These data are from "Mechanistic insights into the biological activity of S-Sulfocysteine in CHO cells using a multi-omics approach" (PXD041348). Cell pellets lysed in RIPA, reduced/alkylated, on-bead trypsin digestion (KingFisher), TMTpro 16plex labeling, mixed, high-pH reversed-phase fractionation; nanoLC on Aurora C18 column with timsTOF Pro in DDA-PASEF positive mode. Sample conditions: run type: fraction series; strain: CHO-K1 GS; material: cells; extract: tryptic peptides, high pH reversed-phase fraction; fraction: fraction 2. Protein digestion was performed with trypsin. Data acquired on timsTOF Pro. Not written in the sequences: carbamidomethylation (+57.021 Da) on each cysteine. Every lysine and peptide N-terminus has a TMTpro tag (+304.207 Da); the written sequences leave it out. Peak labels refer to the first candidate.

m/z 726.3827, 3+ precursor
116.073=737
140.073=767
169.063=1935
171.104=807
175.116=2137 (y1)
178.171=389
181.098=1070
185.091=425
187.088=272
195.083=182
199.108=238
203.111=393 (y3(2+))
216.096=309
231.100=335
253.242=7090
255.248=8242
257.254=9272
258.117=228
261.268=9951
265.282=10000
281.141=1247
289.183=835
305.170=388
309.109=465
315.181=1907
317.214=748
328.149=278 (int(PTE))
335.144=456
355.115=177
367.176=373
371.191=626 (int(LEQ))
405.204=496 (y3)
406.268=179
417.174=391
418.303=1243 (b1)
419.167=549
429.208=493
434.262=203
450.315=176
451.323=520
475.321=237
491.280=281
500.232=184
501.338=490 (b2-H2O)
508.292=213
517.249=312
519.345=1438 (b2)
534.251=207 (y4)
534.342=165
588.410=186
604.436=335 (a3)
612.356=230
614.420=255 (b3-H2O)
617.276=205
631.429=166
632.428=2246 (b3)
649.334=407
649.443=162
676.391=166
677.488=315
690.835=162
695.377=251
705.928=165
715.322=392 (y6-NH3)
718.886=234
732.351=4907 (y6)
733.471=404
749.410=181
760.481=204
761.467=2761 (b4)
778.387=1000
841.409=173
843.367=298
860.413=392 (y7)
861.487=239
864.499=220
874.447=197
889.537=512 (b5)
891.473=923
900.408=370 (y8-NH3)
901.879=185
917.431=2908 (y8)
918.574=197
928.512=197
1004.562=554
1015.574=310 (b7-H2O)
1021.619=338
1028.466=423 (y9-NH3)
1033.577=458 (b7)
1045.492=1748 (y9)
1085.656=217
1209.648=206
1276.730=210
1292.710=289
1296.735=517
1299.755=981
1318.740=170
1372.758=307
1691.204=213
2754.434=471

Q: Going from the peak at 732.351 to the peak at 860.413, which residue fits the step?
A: For a gap of 128.062, the match is glutamine (Q), with residue mass 128.059.

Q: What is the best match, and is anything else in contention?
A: LTLEQGSVQGQPTETER - 99%

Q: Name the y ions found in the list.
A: y1, y3, y4, y6, y7, y8 and y9.

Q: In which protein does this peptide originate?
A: Gamma-tubulin complex component (Tubgcp2, A0A8C2LCP4), residues 778 to 794.

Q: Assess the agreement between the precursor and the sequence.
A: m/z (calc) = 726.3838; error = -1.5 ppm.